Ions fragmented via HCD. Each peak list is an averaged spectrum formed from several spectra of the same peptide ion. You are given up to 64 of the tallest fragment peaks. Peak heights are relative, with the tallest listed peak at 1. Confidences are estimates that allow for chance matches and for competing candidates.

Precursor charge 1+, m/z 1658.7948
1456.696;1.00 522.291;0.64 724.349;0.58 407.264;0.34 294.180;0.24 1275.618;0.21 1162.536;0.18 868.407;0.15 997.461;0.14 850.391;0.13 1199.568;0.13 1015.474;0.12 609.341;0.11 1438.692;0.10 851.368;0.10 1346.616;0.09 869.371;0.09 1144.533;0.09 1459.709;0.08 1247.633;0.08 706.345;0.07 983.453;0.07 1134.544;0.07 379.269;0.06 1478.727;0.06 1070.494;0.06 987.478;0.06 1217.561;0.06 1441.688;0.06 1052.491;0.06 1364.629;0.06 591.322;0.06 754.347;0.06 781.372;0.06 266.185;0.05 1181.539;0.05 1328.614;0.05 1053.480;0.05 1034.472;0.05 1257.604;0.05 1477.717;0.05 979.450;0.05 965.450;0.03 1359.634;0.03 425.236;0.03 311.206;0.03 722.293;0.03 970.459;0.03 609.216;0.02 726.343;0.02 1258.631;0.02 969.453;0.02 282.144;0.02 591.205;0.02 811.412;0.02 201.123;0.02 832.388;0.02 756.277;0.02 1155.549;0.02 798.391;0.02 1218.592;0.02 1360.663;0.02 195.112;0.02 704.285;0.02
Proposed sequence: TTPPVLDSDGSFFLY (prob. 0.99)
Intensity explained: 50%
Assigned peaks:
294.180  internal-PPV
407.264  internal-PPVL
425.236  internal-PVLD
522.291  internal-PPVLD
811.412  b8
965.450  b10-H2O
983.453  b10
1052.491  b11-H2O
1053.480  b11-H2O 13C
1070.494  b11
1199.568  b12-H2O
1217.561  b12
1346.616  b13-H2O
1359.634  y12
1364.629  b13
1438.692  y13-H2O
1456.696  y13
1459.709  b14-H2O
1477.717  b14
1478.727  b14 13C